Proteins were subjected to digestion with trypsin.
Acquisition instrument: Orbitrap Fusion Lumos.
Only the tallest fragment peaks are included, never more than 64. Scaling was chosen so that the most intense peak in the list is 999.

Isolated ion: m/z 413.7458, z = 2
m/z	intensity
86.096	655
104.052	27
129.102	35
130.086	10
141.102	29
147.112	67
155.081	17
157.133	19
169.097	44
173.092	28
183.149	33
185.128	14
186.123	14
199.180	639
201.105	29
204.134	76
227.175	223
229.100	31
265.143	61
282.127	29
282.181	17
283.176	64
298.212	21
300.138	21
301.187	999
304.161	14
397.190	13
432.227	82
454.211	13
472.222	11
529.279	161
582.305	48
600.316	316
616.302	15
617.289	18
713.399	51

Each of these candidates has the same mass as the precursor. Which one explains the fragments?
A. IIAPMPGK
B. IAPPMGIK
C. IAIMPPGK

A; IIAPMPGK. Matched b and y fragment ions: 10 for A, 4 for B and 8 for C.

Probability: 99%
Labelled peaks:
147.112,y1
204.134,y2
301.187,y3
432.227,y4
529.279,y5
265.143,y5^2
600.316,y6
713.399,y7
227.175,b2
298.212,b3
129.102,y1-H2O
130.086,y1-NH3
186.123,y2-H2O
283.176,y3-H2O
199.180,a2
141.102,AP-CO internal
155.081,PG internal
157.133,IA-CO internal
169.097,AP internal
185.128,IA internal
201.105,PM-CO internal
229.100,PM internal
282.181,IAP internal
300.138,APM internal
397.190,APMP internal
86.096,imm(L/I)
104.052,imm(M)